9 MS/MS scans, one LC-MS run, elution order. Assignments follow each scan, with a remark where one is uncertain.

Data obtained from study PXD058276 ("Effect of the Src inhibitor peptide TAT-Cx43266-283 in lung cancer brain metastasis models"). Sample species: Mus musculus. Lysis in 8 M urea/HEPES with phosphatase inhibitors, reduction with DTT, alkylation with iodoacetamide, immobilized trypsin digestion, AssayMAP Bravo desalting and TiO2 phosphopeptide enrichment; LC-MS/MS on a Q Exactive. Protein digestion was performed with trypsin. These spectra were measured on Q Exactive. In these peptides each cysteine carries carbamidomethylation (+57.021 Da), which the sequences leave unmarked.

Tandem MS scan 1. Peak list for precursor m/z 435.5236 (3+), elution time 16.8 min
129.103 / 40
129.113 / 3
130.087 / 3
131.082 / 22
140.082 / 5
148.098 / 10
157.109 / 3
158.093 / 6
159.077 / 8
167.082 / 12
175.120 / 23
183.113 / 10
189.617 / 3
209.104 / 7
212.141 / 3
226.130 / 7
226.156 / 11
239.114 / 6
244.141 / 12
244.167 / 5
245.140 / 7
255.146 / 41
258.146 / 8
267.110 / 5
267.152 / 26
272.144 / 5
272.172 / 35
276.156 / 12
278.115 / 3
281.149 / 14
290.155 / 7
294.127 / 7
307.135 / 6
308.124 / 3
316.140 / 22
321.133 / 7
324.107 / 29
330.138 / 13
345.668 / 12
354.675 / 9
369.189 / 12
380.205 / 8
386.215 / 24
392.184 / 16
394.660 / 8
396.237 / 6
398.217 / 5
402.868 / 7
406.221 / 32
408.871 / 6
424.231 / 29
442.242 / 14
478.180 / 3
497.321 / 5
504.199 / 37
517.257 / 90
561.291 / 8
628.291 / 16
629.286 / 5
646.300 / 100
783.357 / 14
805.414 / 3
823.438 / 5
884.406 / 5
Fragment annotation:
ion	m/z
y1 +R	175.120
y2 +P	272.172
y3 +N	386.215
y4 +M	517.257
y5 +E	646.300
y6 +H	783.357
y6++	392.184
y7 +T	884.406
b2 +RS[Phospho]	324.107
b5++ +PTH	330.138
b6++ +E	394.660
y1-H2O	157.109
y1-NH3	158.093
y2-NH3	255.146
y3-NH3	369.189
y5-H2O	628.291
b2-H3PO4	226.130
b4-H3PO4	424.231
b4-H2O	504.199
b5-H3PO4	561.291
b5-H3PO4++	281.149
b5-H2O++	321.133
b6-H3PO4++	345.668
a1	129.113
p-H3PO4+++	402.868
int. TH	239.114
int. HE	267.110
Call: RS[Phospho]PTHEMNPR (99%)

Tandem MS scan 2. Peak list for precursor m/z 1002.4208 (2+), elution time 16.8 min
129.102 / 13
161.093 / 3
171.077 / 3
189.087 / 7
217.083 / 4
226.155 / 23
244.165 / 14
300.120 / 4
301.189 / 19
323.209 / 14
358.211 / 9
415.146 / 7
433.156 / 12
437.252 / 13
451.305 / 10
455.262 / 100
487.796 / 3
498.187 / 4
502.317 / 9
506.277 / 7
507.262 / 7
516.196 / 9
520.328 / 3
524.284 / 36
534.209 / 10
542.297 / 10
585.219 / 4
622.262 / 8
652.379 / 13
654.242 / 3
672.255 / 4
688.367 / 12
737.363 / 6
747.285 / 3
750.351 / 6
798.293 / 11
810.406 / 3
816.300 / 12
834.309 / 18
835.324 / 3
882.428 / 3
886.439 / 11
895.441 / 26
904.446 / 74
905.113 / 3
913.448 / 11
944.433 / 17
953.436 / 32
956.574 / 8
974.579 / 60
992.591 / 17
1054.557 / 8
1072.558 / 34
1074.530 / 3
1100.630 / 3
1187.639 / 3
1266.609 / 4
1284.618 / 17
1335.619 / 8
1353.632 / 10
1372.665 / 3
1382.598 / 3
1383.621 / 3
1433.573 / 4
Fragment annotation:
ion	m/z
y2 +PK	244.165
y3 +G	301.189
y4 +G	358.211
y5 +P	455.262
y6 +S[Phospho]	622.262
y7 +K	750.351
y10 +PPK	1072.558
y13 +SGS[Phospho]	1383.621
b2 +TS	189.087
b4 +ED	433.156
b5 +T	534.209
b13	1382.598
y1-H2O	129.102
y2-H2O	226.155
y6-H3PO4	524.284
y7-H3PO4	652.379
y10-H3PO4	974.579
y10-H2O	1054.557
y10-H3PO4++	487.796
y14-H3PO4	1372.665
y15-H3PO4++	737.363
b2-H2O	171.077
b3-H2O	300.120
b4-H2O	415.146
b5-H2O	516.196
b8-H2O	747.285
b9-H3PO4	834.309
b13-H3PO4	1284.618
a2	161.093
p-H3PO4++	953.436
int. SE	217.083
int. PPK	323.209
int. PPKK	451.305
Call: TSEDTSSGS[Phospho]PPKKS[Phospho]PGGPK (90%); or TSEDTSS[Phospho]GSPPKKS[Phospho]PGGPK (5%)

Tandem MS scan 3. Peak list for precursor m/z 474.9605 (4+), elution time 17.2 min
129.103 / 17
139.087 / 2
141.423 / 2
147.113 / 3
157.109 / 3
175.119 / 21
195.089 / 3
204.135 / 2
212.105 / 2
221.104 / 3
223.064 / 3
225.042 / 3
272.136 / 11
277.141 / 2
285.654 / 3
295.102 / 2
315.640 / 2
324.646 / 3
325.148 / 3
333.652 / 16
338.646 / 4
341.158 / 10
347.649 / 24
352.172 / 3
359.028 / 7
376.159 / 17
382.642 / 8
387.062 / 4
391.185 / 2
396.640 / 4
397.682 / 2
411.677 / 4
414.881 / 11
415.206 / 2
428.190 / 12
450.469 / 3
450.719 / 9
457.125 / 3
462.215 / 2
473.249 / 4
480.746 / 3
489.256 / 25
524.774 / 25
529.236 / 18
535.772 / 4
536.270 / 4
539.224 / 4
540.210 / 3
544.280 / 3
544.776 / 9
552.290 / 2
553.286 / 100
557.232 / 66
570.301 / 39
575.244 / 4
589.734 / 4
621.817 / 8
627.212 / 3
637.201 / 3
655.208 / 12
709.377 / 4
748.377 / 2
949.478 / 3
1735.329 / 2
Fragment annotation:
ion	m/z
y1 +R	175.119
y5	473.249
y6 +P	570.301
y6++	285.654
y10++	489.256
y11++ +A	524.774
y12++ +G	553.286
y13++ +H	621.817
y13+++	414.881
b2 +RD	272.136
b5 +S[Phospho]SE	655.208
b6++ +H	396.640
y1-H2O	157.109
y6-H2O	552.290
y6-NH3++	277.141
y7-NH3	709.377
y10-NH3++	480.746
y12-H2O++	544.280
y12-NH3++	544.776
b3-H3PO4	341.158
b4-H3PO4	428.190
b5-H3PO4	557.232
b5-H2O	637.201
b6-H3PO4++	347.649
b7-H3PO4++	376.159
b8-H3PO4++	411.677
a5	627.212
p-H3PO4++++	450.469
int. HG	195.089
int. PGG	212.105
Call: RDS[Phospho]SEHGAGGHRPGGPSR (90%); or RDSS[Phospho]EHGAGGHRPGGPSR (5%)

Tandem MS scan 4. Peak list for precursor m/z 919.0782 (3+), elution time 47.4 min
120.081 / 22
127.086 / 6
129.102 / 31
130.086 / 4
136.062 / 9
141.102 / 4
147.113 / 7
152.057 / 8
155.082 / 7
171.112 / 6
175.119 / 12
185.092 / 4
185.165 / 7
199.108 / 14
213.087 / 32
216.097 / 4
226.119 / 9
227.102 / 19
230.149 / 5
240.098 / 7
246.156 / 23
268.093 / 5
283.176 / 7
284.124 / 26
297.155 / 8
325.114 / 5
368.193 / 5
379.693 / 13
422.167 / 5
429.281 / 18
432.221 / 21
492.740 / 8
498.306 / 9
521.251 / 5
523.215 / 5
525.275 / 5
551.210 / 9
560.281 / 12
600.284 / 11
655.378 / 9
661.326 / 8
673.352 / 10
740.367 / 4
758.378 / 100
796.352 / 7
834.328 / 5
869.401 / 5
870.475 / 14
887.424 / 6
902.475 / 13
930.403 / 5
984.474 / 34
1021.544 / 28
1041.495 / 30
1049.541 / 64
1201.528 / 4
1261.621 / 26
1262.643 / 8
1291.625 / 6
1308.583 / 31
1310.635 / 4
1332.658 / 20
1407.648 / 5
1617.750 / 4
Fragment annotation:
ion	m/z
y1 +K	147.113
y4 +PGK	429.281
y6 +PE	655.378
y13	1407.648
b3 +APQ	297.155
b4 +A	368.193
b9	930.403
b12 +VDG	1201.528
y1-H2O	129.102
y1-NH3	130.086
a2	141.102
F immonium	120.081
Call: APQASICSDVDGFPTSQATS[Phospho]PEPGKK (70%); or APQASICSDVDGFPTSQAT[Phospho]SPEPGKK (10%); or APQASICSDVDGFPTS[Phospho]QATSPEPGKK (10%)

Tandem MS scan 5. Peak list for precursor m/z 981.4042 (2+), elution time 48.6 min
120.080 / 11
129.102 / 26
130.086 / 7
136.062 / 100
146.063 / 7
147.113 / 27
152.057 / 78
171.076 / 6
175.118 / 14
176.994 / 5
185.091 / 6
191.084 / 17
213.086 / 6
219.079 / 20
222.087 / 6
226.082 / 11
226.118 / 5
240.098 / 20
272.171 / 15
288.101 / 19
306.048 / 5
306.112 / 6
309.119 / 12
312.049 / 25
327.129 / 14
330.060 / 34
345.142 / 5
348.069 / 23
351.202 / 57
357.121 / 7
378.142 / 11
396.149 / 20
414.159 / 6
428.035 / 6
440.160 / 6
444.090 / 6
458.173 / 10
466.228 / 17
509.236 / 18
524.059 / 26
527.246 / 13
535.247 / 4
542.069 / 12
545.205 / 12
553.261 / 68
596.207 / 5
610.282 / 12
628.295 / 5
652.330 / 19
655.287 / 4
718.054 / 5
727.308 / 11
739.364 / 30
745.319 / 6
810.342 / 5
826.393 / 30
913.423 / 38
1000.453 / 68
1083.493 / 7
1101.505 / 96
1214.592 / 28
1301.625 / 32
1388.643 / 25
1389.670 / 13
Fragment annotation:
ion	m/z
y1 +K	147.113
y3 +GF	351.202
y4 +D	466.228
y5 +S	553.261
y6 +V	652.330
y7 +S	739.364
y8 +S	826.393
y9 +S	913.423
y10 +S	1000.453
y11 +T	1101.505
y12 +L	1214.592
y13 +S	1301.625
y14 +S	1388.643
b2 +MS	219.079
b3 +S	306.112
y1-H2O	129.102
y1-NH3	130.086
y5-H2O	535.247
y11-H2O	1083.493
b3-H2O	288.101
a2	191.084
F immonium	120.080
Call: MSSS[Phospho]TSSLTSSSSVSDGFK (60%); or MSSST[Phospho]SSLTSSSSVSDGFK (25%); or MSS[Phospho]STSSLTSSSSVSDGFK (10%)

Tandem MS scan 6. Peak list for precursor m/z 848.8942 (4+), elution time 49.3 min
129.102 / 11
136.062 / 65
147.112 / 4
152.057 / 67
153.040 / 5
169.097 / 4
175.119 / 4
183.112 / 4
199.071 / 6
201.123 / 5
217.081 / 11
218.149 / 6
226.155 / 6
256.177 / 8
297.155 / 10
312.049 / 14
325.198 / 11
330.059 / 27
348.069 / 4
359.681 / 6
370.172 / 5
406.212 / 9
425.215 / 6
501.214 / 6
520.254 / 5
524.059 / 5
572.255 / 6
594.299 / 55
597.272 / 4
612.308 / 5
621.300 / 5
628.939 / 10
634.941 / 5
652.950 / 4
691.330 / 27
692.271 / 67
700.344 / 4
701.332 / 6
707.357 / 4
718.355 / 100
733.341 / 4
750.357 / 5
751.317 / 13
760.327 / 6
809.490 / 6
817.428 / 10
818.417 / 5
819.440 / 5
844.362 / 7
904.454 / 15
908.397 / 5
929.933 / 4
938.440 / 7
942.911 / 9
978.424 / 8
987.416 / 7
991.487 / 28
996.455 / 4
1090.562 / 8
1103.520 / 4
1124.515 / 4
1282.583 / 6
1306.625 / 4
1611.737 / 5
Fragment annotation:
ion	m/z
y1 +K	147.112
y2 +A	218.149
y4 +GM	406.212
y5 +N	520.254
y6 +T	621.300
y7 +P	718.355
y7++	359.681
y8 +V	817.428
y9 +S	904.454
y10 +S	991.487
y11 +V	1090.562
y13 +SE	1306.625
b2 +RV	256.177
b6	692.271
b14++	760.327
b16++ +PA	844.362
b17++ +Q	908.397
b18+++ +S	634.941
b19++ +A	987.416
b29+++	996.455
y1-H2O	129.102
y2-NH3	201.123
y7-H2O	700.344
y7-NH3	701.332
b3-H3PO4	325.198
b6-H3PO4	594.299
b8-H3PO4	819.440
b14-H2O++	751.317
b18-H2O++	942.911
b19-H3PO4++	938.440
b19-H2O++	978.424
int. PA	169.097
int. SE-H2O	199.071
int. SE	217.081
int. PK	226.155
int. PAQ	297.155
int. PTNG	370.172
int. PTNGM	501.214
Call: RVS[Phospho]GPDPKPGSNCSPAQSALSEVSSVPTNGMAK (98%)

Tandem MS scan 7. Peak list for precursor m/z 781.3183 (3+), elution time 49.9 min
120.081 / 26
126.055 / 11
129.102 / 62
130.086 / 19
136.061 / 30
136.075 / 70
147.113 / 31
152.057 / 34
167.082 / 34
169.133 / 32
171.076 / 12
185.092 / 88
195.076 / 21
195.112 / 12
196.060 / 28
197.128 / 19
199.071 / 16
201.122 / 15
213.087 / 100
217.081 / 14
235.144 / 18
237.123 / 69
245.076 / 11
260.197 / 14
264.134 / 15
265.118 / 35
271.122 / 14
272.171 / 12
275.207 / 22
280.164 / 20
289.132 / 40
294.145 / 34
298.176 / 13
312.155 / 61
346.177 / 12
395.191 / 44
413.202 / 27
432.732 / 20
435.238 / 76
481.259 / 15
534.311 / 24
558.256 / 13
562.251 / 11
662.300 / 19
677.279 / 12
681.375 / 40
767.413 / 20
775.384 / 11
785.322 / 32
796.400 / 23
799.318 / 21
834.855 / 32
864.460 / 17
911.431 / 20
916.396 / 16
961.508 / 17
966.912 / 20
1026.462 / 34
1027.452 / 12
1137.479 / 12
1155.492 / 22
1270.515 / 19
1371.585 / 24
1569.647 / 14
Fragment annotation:
ion	m/z
y1 +K	147.113
y2 +K	275.207
y3 +C	435.238
y4 +V	534.311
y5 +F	681.375
y6 +D	796.400
y7 +D	911.431
y8 +D	1026.462
y9 +E	1155.492
y10 +D	1270.515
y11 +T	1371.585
b2 +DP	213.087
b3 +V	312.155
b4 +T	413.202
y1-H2O	129.102
y1-NH3	130.086
y9-H2O	1137.479
y11-H2O++	677.279
y13-H3PO4	1569.647
y13-H3PO4++	785.322
y14-H3PO4++	834.855
y15-H3PO4++	916.396
y16-H3PO4++	966.912
b2-H2O	195.076
b3-H2O	294.145
b4-H2O	395.191
b5-H2O	558.256
a2	185.092
int. PV-CO	169.133
int. PV	197.128
int. TD-H2O	199.071
int. VT	201.122
int. TD	217.081
int. TY-CO	237.123
int. DE	245.076
int. TY	265.118
int. PVT-H2O	280.164
int. CK	289.132
int. PVT	298.176
F immonium	120.081
Y immonium	136.075
Call: DPVTYVS[Phospho]ETDEDDDFVCKK (50%); or DPVTYVSET[Phospho]DEDDDFVCKK (45%)

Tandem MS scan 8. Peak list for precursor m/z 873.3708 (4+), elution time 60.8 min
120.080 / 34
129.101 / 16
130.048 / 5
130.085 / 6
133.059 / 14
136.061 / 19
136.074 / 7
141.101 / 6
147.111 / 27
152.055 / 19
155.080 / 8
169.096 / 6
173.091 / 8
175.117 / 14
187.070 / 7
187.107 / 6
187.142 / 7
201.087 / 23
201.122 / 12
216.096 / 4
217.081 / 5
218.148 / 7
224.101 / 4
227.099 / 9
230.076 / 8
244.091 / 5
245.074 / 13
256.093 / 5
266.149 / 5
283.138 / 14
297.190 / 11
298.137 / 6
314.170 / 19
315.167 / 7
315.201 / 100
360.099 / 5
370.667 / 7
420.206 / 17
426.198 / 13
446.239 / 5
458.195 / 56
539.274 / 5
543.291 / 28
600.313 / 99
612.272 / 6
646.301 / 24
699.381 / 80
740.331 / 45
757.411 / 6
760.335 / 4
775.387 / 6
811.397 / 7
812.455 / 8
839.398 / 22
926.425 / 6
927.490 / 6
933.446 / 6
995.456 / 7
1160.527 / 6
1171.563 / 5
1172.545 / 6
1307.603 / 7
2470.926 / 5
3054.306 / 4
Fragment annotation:
ion	m/z
y1 +K	147.111
y2 +A	218.148
y3 +P	315.201
y4 +M	446.239
y5 +P	543.291
y6 +G	600.313
y7 +V	699.381
y8 +I	812.455
y9 +D	927.490
y11 +DE	1171.563
b4	458.195
b6 +PG	612.272
b7 +Q	740.331
b7++	370.667
b8 +V	839.398
b8++	420.206
b9 +S	926.425
b11 +SF	1160.527
b12 +F	1307.603
y1-H2O	129.101
y1-NH3	130.085
y2-NH3	201.122
y3-H2O	297.190
b10-H2O	995.456
a8	811.397
int. PA-CO	141.101
int. PG	155.080
int. PA	169.096
int. EA-CO	173.091
int. GE	187.070
int. VS	187.107
int. EA	201.087
int. ES	217.081
int. ED	245.074
int. PGQ	283.138
int. DED	360.099
F immonium	120.080
Call: GREDPGQVSSFFNS[Phospho]EEAESGEDEDIVGPMPAK (55%); or GREDPGQVSSFFNSEEAES[Phospho]GEDEDIVGPMPAK (45%)

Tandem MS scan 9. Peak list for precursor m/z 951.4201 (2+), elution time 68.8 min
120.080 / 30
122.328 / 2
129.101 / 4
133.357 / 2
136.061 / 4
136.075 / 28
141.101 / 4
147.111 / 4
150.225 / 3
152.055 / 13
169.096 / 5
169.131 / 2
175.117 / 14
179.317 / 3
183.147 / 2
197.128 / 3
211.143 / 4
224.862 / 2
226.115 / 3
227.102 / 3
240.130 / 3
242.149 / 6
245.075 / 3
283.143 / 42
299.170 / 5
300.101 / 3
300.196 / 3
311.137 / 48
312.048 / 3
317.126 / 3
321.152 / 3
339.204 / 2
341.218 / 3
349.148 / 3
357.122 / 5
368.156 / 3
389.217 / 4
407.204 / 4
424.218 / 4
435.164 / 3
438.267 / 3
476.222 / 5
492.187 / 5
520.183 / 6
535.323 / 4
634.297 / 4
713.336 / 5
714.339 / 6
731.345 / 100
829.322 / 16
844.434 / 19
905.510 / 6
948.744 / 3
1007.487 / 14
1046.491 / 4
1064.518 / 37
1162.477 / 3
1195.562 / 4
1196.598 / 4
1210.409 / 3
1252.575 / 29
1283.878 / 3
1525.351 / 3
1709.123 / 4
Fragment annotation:
ion	m/z
y1 +R	175.117
y3 +MT	407.204
y7	829.322
y10 +GYI	1162.477
b2 +YF	311.137
b3 +L	424.218
y4-H3PO4	476.222
y6-H3PO4	634.297
y7-H3PO4	731.345
y8-H3PO4	844.434
y9-H3PO4	1007.487
y10-H3PO4	1064.518
y11-H3PO4	1195.562
y12-H3PO4	1252.575
a2	283.143
int. IP-CO	183.147
int. IP	211.143
int. LQ	242.149
int. LQG	299.170
int. QGM	317.126
int. FLQ	389.217
F immonium	120.080
Y immonium	136.075
Call: YFLQGMGYIPSAS[Phospho]MTR (85%); or YFLQGMGYIPS[Phospho]ASMTR (10%)